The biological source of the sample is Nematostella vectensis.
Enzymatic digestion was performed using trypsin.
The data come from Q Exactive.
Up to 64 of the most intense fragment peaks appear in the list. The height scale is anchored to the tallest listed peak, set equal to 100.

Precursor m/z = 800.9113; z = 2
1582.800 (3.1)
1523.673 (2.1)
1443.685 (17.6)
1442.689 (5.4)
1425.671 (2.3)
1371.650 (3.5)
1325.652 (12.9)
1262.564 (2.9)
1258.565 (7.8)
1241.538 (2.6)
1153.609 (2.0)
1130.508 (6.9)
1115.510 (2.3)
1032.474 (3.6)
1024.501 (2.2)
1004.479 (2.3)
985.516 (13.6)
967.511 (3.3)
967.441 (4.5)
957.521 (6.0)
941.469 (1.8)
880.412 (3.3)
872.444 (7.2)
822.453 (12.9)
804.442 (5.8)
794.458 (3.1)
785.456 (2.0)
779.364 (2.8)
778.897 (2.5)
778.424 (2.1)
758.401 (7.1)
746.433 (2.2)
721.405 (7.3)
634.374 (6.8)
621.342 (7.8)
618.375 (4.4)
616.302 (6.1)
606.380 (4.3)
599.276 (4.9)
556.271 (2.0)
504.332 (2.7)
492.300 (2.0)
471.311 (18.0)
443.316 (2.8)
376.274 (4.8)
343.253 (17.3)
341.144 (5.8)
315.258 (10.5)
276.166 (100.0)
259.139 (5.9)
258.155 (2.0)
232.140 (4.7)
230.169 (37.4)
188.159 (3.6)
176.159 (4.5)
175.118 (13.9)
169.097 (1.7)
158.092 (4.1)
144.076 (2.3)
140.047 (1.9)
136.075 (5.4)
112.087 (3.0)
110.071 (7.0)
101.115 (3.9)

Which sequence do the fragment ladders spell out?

The neutral mass calculated from the precursor m/z 800.9113 and charge 2+ is 1599.808 Da.

y series, read from the C-terminus, beginning at water plus a proton (19.018):
y1 175.118: +156.100 = R
y2 276.166: +101.048 = T
y ion 616.302: +340.136 = a gap of unknown composition
y ion 779.364: +163.062 = Y
y ion 880.412: +101.048 = T
y ion 967.441: +87.029 = S
y ion 1130.508: +163.067 = Y
y ion 1258.565: +128.057 = Q
What remains between the final y ion and the whole peptide (MH+)? 342.25 = L/I with the terminal +229.16

We read the b series from the N-terminus, starting from a proton (1.007):
b1 343.253: +342.246 = L/I with the terminal +229.16
b2 471.311: +128.058 = Q
b3 634.374: +163.063 = Y
b4 721.405: +87.031 = S
b5 822.453: +101.048 = T
b6 985.516: +163.063 = Y
b8 1153.609: +168.093 = a gap, perhaps A + P
b10 1325.652: +172.043 = a gap, perhaps D + G
End of the b ladder to MH+ - H2O: 257.15 = a gap, perhaps R + T

What the steps support is (+229.16)-LQYSTY[168.093][172.043]TR; they leave the rest open. Any L could be I.

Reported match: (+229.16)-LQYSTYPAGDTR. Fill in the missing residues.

- PA: calculated 168.090, observed 168.093
- GD: calculated 172.048, observed 172.043
Its calculated mass is 1599.810 Da, and the precursor gives 1599.808.

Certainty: 99%
Fragment assignments:
175.118 y1
276.166 y2
616.302 y6
779.364 y7
880.412 y8
967.441 y9
1130.508 y10
1258.565 y11
343.253 b1
471.311 b2
634.374 b3
721.405 b4
822.453 b5
985.516 b6
1153.609 b8
1325.652 b10
158.092 y1-NH3
258.155 y2-H2O
259.139 y2-NH3
599.276 y6-NH3
1241.538 y11-NH3
804.442 b5-H2O
967.511 b6-H2O
315.258 a1
443.316 a2
606.380 a3
794.458 a5
957.521 a6
169.097 int(PA)
341.144 int(PAGD)
112.087 Imm-R-NH3
136.075 Imm-Y
230.169 cleaved tag